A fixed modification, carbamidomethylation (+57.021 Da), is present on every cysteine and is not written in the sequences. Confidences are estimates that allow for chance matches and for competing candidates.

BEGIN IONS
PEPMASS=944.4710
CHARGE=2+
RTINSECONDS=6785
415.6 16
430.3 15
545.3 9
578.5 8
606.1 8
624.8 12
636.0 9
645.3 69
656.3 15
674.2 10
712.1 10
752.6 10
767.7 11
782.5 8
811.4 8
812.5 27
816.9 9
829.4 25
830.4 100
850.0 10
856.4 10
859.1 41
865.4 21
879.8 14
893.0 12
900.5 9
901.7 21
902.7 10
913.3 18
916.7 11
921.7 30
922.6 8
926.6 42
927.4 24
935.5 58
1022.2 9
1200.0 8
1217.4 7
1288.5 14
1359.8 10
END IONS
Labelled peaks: 430.3 is y3 +VRR | 545.3 is y4 +D | 674.2 is y5 +E | 830.4 is y7 +GV | 645.3 is y11 2+ | 752.6 is y13 2+ +VD | 879.8 is y16 2+ +AAL | 829.4 is b8 | 656.3 is y5-H2O | 712.1 is b7-H2O | 811.4 is b8-H2O | 935.5 is parent-H2O 2+
Best candidate: EAALVDMVNDGVEDVRR
Match probability: 99%
Modified residues: none
Theoretical neutral mass: 1886.9156 Da
Precursor mass error: +6.3 ppm
Explained intensity: 45%
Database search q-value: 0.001
Observed mass: 1886.927 Da
Order taken from the database: A2-L4, V5-D6, M7-V8, N9-D10, G11-V12, V15-R17

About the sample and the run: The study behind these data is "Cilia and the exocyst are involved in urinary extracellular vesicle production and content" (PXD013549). Species: Canis lupus familiaris. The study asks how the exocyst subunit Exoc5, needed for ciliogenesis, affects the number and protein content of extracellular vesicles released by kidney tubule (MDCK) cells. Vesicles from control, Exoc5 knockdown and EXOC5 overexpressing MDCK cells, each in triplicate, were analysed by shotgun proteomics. Sample conditions: strain: MDCK; material: extracellular vesicles from conditioned medium; medium: MEM with 5% exosome-depleted FBS; extract: ultracentrifugation pellet, tryptic digest. enzyme=trypsin. The spectra were recorded on LTQ Orbitrap Elite. MS2 resolution: low (0.5 m/z tolerance).